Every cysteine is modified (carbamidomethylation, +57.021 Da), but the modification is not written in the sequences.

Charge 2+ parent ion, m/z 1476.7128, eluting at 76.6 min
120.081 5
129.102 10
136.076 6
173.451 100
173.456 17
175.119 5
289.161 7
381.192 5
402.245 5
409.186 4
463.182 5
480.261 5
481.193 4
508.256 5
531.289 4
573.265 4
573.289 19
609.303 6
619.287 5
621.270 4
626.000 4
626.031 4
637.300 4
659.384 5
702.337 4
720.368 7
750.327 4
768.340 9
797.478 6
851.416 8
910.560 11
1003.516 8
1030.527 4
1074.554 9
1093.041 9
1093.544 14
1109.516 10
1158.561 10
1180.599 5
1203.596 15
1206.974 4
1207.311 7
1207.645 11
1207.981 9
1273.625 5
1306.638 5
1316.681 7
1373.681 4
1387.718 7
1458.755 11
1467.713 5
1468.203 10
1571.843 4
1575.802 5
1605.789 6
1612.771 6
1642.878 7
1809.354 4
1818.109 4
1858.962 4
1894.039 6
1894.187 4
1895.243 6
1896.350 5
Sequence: GFGFVEMPNDSEALAAIEATNEKEIGGR (confident)
Elemental formula: C127H198N34O45S
Monoisotopic mass: 2951.3971 Da
Error: +4.7 ppm
Explained intensity: 38%
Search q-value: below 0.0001
Protein: RNP-1 like RNA-binding protein (SMUL_3236, A0AA86AR54)
Protein positions: 43-70
Species: Sulfurospirillum multivorans
Residues whose order the peaks leave open: G1-F4, P8-D10, S11-E12, T20-E22
Annotated peaks:
* 120.081 = immonium F
* 175.119 = y1
* 289.161 = y3
* 381.192 = a4
* 402.245 = y4
* 409.186 = b4
* 480.261 = a5
* 508.256 = b5
* 531.289 = y5
* 609.303 = a6
* 619.287 = b6-H2O
* 637.300 = b6
* 659.384 = y6
* 750.327 = b7-H2O
* 768.340 = b7
* 1003.516 = y9
* 1074.554 = y10
* 1093.041 = y21^2+
* 1093.544 = y21^2+ 13C
* 1158.561 = y22^2+
* 1203.596 = y11
* 1316.681 = y12
* 1387.718 = y13
* 1458.755 = y14
* 1467.713 = precursor-H2O^2+
* 1468.203 = precursor-NH3^2+
* 1571.843 = y15
* 1642.878 = y16
* 1858.962 = y18

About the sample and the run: The study covers Sulfurospirillum multivorans and Sulfurospirillum cavolei NBRC 109482. The sample: material: cells; extract: crude extract, short SDS gel cleanup. The peptides result from digestion with trypsin. Setup: Orbitrap Fusion, HCD.